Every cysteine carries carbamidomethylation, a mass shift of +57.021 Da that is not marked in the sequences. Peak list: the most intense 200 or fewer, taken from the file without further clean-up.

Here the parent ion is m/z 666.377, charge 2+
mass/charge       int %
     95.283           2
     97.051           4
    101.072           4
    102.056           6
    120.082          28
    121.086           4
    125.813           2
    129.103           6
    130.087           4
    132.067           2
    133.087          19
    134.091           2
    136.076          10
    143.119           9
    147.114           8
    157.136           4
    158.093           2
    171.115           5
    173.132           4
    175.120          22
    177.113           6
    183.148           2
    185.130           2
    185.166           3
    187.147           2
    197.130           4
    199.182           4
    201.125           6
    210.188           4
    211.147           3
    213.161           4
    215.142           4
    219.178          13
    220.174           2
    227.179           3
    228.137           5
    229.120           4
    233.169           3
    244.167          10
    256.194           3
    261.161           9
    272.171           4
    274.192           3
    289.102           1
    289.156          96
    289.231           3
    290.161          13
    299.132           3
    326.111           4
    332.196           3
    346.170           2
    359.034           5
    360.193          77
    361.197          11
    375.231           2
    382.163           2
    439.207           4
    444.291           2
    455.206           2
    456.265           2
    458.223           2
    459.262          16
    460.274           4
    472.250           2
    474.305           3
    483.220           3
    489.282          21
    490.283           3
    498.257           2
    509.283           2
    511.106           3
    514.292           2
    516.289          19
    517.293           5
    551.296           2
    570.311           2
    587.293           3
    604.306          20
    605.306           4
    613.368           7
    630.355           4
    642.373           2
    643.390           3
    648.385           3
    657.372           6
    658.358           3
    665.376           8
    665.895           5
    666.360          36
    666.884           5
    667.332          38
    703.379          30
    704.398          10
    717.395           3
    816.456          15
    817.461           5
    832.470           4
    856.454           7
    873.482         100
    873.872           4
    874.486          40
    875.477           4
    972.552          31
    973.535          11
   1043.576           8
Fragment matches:
- y(1), 175.120
- y(2), 274.192
- y(3), 375.231
- y(4), 489.282
- y(5), 604.306
- y(6), 703.379
- y(7), 816.456
- y(8), 873.482
- y(9), 972.552
- y(10), 1043.576
- b(2), 289.156
- b(3), 360.193
- b(4), 459.262
- b(5), 516.289
- y(1)-NH3, 158.093
- y(4)-NH3, 472.250
- y(8)-NH3, 856.454
- a(2), 261.161
- a(3), 332.196
- parent-H2O++, 657.372
- internal-AV-CO, 143.119
- internal-LA-CO, 157.136
- internal-AV, 171.115
- internal-LA, 185.130
- internal-LV-CO, 185.166
- internal-TV, 201.125
- internal-LV, 213.161
- internal-AVG, 228.137
- immonium F, 120.082
- immonium F 13C, 121.086
- b(2) 13C, 290.161
- b(3) 13C, 361.197
- y(4) 13C, 490.283
- b(5) 13C, 517.293
- y(5) 13C, 605.306
- y(7) 13C, 817.461
- y(8) 13C, 874.486
Interpretation: [Formyl]-FLAVGLVDNTVR, 0.90
PTMs: formylation on the N-terminus; Chemical formula: C60H98N16O18; Calculated mass: 1330.7245 Da; Bonds covered: 10 of 11; Species: Homo sapiens; Stretches of unproven order: F1-L2

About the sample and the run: The sample analysed here came from Homo sapiens. Enzymatic digestion was performed using trypsin. The spectra come from Q Exactive HF, and fragmentation was by HCD.